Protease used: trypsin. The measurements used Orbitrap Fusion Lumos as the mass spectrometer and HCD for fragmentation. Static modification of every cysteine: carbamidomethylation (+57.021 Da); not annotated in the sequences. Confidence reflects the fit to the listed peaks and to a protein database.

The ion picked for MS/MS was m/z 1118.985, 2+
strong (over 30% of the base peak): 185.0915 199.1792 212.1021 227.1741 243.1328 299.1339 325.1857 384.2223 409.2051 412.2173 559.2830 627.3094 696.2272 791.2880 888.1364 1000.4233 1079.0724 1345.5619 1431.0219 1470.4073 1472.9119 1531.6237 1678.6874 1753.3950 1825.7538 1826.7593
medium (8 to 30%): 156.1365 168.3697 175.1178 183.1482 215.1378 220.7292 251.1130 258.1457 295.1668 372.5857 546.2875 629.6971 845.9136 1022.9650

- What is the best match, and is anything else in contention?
  SPNIFFADVMDEEDAFFDK (0.99)

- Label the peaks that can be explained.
  y3 at 409.2051; y5 at 627.3094; y8 at 1000.4233; y11 at 1345.5619; y13 at 1531.6237; y14 at 1678.6874; y15 at 1825.7538; b2 at 185.0915; b3 at 299.1339; b4 at 412.2173; b5 at 559.2830; a4 at 384.2223; int PNI at 325.1857; y15+i at 1826.7593